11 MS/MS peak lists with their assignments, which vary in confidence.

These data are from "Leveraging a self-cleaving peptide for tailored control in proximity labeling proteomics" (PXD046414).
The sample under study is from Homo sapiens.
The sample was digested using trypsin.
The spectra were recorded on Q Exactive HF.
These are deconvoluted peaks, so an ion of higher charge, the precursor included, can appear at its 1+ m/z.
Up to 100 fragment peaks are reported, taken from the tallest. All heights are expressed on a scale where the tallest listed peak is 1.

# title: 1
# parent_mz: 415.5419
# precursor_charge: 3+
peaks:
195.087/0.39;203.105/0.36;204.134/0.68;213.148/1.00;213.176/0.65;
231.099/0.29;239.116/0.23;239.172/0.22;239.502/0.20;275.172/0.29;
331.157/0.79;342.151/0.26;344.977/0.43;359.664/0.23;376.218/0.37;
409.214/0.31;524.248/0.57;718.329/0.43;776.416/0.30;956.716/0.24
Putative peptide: TETHAETVTAGK, very likely, 90%
Error: -0.5 ppm
Matched intensity: 28%
Neutral mass: 1243.604 Da
Fragment annotation:
y2: 204.13
y4: 376.22
a2: 203.11
y8: 776.42
b2: 231.10
y3: 275.17

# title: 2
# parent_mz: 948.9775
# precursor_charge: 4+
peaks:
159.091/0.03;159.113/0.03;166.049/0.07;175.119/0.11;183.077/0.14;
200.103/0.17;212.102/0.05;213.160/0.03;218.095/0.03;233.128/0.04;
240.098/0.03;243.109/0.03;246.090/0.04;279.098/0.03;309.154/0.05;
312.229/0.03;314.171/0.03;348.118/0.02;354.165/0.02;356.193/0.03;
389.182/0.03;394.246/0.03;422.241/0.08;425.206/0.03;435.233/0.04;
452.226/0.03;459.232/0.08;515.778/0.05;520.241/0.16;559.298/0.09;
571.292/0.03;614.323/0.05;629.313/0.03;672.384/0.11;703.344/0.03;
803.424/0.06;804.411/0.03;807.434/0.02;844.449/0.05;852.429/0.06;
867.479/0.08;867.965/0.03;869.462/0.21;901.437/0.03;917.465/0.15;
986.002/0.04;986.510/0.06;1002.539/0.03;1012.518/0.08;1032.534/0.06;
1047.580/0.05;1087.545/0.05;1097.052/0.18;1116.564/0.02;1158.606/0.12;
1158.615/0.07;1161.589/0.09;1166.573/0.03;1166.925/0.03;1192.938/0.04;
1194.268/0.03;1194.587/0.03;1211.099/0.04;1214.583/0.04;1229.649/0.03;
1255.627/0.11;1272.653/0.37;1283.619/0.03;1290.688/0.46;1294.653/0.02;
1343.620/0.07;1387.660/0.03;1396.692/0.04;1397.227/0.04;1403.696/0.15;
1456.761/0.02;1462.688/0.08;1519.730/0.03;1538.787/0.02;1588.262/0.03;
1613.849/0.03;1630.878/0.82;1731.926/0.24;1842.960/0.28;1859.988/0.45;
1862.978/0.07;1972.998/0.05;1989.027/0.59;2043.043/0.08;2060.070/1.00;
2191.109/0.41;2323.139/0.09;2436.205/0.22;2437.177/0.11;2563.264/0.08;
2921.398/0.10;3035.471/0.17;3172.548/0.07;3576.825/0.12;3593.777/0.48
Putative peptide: AQPPNLHLMNLQNMMAEQTPSRPPNLPGQQGVQR, near certain, 99%
Error: +1.0 ppm
Matched intensity: 65%
Neutral mass: 3791.881 Da
Fragment annotation:
y19: 2060.07
y15: 1630.88
y18: 1989.03
y32: 3593.78
y12: 1290.69
y17: 1859.99
y20: 2191.11
y17-NH3: 1842.96
y16: 1731.93
y22: 2436.21
y8: 869.46
b2: 200.10
y27: 3035.47
b2-NH3: 183.08
y1: 175.12
int PPNLHL: 672.38
int PPNLH: 559.30
y21^2+: 1161.59
y27^3+: 1012.52
y19-NH3: 2043.04
int PPNL: 422.24
y28: 3172.55
y18-NH3^2+: 986.51
y8-NH3: 852.43
int PPN: 309.15
y20-NH3^2+: 1087.55
int PN: 212.10
y18-H2O^2+: 986.00
int MN: 246.09
y8^2+: 435.23
b11: 1229.65
int QN: 243.11
y15-NH3: 1613.85
int NLQ: 356.19
int MN-CO: 218.10
b10: 1116.56
y15-NH3^2+: 807.43

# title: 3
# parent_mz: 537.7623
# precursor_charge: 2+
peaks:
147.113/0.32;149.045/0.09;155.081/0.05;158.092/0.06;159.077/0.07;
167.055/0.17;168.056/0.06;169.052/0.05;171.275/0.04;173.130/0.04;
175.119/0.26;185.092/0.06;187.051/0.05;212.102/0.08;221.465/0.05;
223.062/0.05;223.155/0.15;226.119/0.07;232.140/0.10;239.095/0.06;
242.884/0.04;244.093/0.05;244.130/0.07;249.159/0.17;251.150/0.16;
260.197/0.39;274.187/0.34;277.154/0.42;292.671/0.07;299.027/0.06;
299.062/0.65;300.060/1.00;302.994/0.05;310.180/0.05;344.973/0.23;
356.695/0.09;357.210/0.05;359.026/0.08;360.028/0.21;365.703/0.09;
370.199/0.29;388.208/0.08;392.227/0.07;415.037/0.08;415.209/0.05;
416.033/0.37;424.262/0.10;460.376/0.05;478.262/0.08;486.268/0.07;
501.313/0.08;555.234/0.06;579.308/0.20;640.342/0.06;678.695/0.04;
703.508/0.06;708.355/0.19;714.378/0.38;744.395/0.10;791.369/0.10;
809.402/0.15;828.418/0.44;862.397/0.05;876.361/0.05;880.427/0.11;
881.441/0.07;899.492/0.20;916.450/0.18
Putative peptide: GTGDNENLVR, very likely, 90%
Error: -0.1 ppm
Matched intensity: 11%
Neutral mass: 1073.510 Da
Fragment annotation:
y2: 274.19
y1: 175.12
y8: 916.45
y6: 744.40
y4: 501.31
b2: 159.08
y1-NH3: 158.09

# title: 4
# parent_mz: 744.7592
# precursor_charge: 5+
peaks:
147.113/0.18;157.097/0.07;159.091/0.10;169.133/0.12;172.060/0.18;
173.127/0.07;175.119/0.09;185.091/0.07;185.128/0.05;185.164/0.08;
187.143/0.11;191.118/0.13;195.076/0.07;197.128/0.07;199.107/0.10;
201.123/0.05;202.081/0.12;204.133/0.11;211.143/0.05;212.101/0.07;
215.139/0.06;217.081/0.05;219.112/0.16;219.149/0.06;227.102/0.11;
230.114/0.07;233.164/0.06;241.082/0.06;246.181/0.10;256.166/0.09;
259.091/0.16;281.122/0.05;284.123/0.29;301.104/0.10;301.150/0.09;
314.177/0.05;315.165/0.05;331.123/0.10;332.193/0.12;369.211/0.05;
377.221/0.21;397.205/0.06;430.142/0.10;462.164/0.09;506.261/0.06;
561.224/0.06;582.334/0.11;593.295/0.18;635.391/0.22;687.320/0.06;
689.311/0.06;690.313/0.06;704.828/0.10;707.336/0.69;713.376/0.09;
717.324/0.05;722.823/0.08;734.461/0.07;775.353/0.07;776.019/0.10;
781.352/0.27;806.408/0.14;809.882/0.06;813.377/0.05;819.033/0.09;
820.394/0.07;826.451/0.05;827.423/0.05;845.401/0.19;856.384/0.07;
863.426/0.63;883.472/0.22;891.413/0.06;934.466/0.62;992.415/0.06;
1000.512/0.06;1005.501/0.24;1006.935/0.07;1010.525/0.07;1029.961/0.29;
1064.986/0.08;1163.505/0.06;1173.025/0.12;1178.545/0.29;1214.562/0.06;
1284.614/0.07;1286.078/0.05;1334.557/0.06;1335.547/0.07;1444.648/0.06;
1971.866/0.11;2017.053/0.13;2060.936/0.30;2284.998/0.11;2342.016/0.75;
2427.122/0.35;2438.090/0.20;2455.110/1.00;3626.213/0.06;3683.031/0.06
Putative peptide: SPNCQGLM(+15.99)HLQGKPVCSFDPEGLIFAAGVNSEMVK, very likely, 90%
Error: -0.5 ppm
Matched intensity: 59%
Neutral mass: 3718.760 Da
Fragment annotation:
b23: 2455.11
b22: 2342.02
y6: 707.34
y8: 863.43
y9: 934.47
a23: 2427.12
int PEG: 284.12
b19^2+: 1029.96
b22^3+: 781.35
y10: 1005.50
y3: 377.22
b23-NH3: 2438.09
y1: 147.11
y5: 593.30
int FA: 219.11
y7: 806.41
int FA-CO: 191.12
int NS: 202.08
int PV-CO: 169.13
int PE: 227.10
b21: 2285.00
y2: 246.18
int PE-CO: 199.11
int NSE: 331.12
b23^3+: 819.03
int VNS: 301.15
int NSEM: 462.16
int PV: 197.13
b2: 185.09
b24^2+: 1284.61
int PN: 212.10
a2: 157.10
int PEGL: 397.21
y4: 506.26
y6-NH3: 690.31
b3-H2O: 281.12
int SE: 217.08

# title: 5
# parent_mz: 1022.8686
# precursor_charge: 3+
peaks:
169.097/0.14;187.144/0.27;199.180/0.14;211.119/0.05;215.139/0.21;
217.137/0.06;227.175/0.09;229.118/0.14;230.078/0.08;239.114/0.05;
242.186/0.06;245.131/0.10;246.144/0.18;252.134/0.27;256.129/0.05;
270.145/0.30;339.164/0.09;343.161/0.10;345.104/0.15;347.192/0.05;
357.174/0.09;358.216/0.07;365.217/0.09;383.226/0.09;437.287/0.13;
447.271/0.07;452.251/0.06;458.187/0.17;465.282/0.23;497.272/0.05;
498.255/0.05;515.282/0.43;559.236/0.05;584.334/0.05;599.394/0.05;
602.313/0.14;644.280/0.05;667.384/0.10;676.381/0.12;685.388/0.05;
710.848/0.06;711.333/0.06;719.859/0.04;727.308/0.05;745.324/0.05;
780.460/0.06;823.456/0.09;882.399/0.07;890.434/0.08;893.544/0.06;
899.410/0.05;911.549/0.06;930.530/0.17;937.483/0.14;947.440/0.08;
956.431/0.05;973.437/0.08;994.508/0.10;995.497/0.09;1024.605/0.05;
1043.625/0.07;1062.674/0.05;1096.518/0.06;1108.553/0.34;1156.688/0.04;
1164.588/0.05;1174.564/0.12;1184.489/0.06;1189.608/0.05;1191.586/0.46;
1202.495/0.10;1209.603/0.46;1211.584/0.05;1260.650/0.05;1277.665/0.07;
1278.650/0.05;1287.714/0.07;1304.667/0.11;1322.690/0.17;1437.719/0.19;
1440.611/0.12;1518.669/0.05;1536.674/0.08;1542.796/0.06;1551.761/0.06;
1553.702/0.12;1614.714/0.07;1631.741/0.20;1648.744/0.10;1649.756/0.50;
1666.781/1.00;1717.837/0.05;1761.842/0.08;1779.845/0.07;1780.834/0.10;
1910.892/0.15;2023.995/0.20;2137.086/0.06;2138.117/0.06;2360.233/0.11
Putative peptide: LTPAQYDRYVNKDMSIQELAVLVSGQK, toss-up, 55%
Neutral mass: 3065.584 Da
Fragment annotation:
b21-H2O^2+: 1209.60
b9: 1108.55
a2: 187.14
b2: 215.14
b17: 2024.00
b4-H2O: 365.22
b4: 383.23
y10: 1043.63
b10-H2O: 1189.61
y22^2+: 1278.65

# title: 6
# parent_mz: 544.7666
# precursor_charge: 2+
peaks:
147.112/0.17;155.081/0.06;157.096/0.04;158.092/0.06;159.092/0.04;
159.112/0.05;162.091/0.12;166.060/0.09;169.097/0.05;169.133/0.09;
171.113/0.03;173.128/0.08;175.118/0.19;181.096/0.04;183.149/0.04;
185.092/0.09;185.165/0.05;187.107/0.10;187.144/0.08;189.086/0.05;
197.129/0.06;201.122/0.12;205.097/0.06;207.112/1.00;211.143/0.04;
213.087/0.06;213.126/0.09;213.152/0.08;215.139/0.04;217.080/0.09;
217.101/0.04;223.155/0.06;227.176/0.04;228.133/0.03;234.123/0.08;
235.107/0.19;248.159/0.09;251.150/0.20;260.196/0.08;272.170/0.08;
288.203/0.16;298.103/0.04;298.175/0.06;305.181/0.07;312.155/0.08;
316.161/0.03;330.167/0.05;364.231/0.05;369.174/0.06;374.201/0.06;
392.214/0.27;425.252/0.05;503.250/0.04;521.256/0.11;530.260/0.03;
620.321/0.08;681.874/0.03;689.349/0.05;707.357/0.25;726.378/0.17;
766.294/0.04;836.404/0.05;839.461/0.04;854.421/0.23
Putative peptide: SFFSVESGTK, near certain, 99%
Error: +0.1 ppm
Matched intensity: 48%
Neutral mass: 1087.519 Da
Fragment annotation:
a2: 207.11
y4: 392.21
y7: 707.36
y8: 854.42
b2: 235.11
y1: 147.11
y5: 521.26
int SV: 187.11
y2: 248.16
int ES: 217.08
y6: 620.32
y3: 305.18
y4-H2O: 374.20
int ES-CO: 189.09
y8-H2O: 836.40
int SV-CO: 159.11
int SV-H2O: 169.10
y7-H2O: 689.35
y5-H2O: 503.25

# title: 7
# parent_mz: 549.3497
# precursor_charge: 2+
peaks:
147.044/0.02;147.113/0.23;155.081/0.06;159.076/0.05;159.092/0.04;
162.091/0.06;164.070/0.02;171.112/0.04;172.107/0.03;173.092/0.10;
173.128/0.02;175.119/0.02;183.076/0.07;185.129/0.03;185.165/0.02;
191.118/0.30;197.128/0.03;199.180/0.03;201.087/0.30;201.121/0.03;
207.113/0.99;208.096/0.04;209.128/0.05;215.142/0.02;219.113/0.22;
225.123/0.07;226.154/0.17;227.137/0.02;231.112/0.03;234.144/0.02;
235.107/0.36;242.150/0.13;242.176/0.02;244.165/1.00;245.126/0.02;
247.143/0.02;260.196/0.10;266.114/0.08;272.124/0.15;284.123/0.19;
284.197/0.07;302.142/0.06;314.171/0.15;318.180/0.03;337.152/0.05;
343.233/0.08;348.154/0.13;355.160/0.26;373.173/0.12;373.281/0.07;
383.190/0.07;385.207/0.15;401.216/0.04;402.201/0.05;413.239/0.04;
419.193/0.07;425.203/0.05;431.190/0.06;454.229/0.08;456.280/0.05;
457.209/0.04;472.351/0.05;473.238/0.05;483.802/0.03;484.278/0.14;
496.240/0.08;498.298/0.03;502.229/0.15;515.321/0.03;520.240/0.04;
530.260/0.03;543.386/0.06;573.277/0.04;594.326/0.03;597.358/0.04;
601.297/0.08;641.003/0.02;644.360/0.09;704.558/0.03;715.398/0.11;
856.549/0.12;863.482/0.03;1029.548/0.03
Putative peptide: IQAELAVILK, very likely, 90%
Error: -0.7 ppm
Matched intensity: 11%
Neutral mass: 1096.685 Da
Fragment annotation:
y1: 147.11
b2: 242.15
y8: 856.55
y2: 260.20
y3: 373.28
b2-NH3: 225.12
y5: 543.39
y4: 472.35
b4-NH3: 425.20
y9-H2O^2+: 483.80

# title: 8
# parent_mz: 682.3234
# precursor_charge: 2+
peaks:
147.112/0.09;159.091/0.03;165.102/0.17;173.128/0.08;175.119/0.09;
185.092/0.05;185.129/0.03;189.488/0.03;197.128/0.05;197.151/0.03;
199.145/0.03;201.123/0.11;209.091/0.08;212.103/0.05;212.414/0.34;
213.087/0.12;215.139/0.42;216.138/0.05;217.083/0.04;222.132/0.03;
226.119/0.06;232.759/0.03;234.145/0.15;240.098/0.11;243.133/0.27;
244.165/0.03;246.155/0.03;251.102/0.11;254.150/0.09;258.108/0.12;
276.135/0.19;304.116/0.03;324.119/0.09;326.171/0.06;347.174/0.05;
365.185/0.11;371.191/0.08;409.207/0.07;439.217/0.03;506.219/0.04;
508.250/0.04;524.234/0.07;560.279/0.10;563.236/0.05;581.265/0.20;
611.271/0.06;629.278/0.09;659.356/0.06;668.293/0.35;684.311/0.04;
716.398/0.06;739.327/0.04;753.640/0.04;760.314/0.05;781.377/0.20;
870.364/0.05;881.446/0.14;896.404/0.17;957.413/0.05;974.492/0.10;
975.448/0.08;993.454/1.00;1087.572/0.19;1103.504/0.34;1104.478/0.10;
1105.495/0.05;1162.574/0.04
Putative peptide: LEQPDLSSEMSK, near certain, 99%
Error: -1.1 ppm
Matched intensity: 60%
Neutral mass: 1362.632 Da
Fragment annotation:
y9: 993.45
a2: 215.14
y6: 668.29
y10-H2O: 1103.50
b2: 243.13
y5: 581.27
y7: 781.38
y8: 896.40
y2: 234.15
int PD: 213.09
int EQ: 258.11
int LS: 201.12
y3: 365.19
int EQ-H2O: 240.10
y10-NH3: 1104.48
int PDLSSE: 629.28
y1: 147.11
int LS-CO: 173.13
b3: 371.19
y9-H2O: 975.45
int QP: 226.12
int PDL: 326.17
y3-H2O: 347.17
int PD-CO: 185.09
int SE: 217.08
int SSE: 304.12

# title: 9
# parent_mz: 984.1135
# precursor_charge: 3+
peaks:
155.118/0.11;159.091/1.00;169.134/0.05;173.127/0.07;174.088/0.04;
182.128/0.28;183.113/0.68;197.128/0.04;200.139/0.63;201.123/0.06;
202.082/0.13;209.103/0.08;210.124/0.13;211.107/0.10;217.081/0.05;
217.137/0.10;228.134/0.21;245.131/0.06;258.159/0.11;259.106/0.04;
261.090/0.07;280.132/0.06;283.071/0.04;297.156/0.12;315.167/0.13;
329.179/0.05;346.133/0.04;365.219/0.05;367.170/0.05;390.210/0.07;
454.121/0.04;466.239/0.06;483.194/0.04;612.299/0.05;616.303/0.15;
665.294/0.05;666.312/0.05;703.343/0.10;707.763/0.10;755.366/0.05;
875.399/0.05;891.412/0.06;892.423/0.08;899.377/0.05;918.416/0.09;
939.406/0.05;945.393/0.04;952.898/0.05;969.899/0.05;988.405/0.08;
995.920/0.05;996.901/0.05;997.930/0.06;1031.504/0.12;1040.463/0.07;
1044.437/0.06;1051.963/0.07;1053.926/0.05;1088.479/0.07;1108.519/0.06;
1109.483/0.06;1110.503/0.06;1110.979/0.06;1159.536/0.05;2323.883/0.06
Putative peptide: QVTLTCM(+15.99)VTDFMPEDIYVEWTNNGK, very likely, 90%
Error: -1.6 ppm
Matched intensity: 35%
Neutral mass: 2949.319 Da
Fragment annotation:
immonium W: 159.09
a2: 200.14
b2: 228.13
b2-H2O: 210.12
b2-NH3: 211.11
b8: 892.42
b10: 1108.52
y9: 1110.50
b3: 329.18
y10^2+: 612.30
b8-NH3: 875.40

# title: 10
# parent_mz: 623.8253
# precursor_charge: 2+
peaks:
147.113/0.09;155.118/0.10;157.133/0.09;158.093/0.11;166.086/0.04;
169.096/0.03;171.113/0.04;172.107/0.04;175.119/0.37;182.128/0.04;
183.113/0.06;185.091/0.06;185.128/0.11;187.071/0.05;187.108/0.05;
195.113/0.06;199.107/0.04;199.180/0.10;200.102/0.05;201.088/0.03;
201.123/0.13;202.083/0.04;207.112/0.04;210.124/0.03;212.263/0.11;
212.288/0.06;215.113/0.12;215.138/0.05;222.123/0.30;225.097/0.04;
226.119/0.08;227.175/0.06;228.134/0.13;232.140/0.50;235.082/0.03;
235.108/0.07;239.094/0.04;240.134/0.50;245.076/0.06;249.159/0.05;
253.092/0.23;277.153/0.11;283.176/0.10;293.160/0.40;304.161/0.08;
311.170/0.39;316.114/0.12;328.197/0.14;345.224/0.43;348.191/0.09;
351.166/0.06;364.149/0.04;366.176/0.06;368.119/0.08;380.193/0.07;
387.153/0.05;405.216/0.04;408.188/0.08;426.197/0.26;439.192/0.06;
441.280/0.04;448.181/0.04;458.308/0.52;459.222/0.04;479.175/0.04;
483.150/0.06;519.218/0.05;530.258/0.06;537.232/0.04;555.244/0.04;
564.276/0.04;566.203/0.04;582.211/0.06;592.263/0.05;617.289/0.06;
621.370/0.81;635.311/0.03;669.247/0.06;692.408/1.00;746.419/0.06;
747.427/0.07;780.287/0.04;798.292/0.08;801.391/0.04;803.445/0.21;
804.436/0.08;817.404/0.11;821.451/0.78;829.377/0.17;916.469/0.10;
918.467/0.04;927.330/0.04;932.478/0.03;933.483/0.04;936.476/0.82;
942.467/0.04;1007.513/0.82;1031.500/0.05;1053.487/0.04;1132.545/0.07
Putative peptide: (-17.03)-QKADEAYLIGR, near certain, 99%
Error: +0.6 ppm
Matched intensity: 71%
Neutral mass: 1245.636 Da
Fragment annotation:
y6: 692.41
y8: 936.48
y9: 1007.51
y5: 621.37
y7: 821.45
y4: 458.31
y2: 232.14
b2: 240.13
y3: 345.22
b3-H2O: 293.16
b3: 311.17
y1: 175.12
b2-H2O: 222.12
b4: 426.20
y7-H2O: 803.45
y3-NH3: 328.20
int ADE: 316.11
y2-NH3: 215.11
y1-NH3: 158.09
int YL: 277.15
a3: 283.18
int LI-CO: 199.18
int AYL: 348.19
b4-H2O: 408.19
int AY: 235.11
int DE: 245.08
int LI: 227.18
int ADEA: 387.15
int AD: 187.07
int YL-CO: 249.16
int EAY: 364.15
b5-H2O: 537.23
int DEAY: 479.18
int AY-CO: 207.11
int IG: 171.11
y8-H2O: 918.47
b5: 555.24
y4-NH3: 441.28
int EA: 201.09

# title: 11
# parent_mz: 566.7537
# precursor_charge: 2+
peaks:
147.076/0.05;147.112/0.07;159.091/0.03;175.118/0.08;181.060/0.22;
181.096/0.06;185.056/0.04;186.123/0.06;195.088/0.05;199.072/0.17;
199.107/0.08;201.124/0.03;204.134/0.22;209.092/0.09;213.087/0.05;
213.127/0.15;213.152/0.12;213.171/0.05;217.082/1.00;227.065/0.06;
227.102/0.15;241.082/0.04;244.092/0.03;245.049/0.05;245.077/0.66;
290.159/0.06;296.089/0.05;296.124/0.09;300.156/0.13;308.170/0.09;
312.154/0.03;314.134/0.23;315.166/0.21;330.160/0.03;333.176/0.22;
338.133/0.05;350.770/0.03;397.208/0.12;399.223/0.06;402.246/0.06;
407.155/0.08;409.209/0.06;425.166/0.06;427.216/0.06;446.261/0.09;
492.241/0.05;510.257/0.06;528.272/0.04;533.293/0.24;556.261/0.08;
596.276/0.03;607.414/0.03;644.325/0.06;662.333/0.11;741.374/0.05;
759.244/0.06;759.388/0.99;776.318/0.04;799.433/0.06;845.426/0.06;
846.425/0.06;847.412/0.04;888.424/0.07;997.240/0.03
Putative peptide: DEEPESIEGK, near certain, 99%
Error: -0.3 ppm
Matched intensity: 67%
Neutral mass: 1131.493 Da
Fragment annotation:
a2: 217.08
y7: 759.39
b2: 245.08
y5: 533.29
int PES: 314.13
y2: 204.13
y3: 333.18
y3-H2O: 315.17
int EP: 227.10
int IEG: 300.16
y6: 662.33
int EP-H2O: 209.09
int PES-H2O: 296.12
y4: 446.26
int PESIE: 556.26
int EP-CO: 199.11
y8: 888.42
y1: 147.11
y2-H2O: 186.12
int PESI: 427.22
y6-H2O: 644.33
b2-H2O: 227.07
y7-H2O: 741.37
int SI: 201.12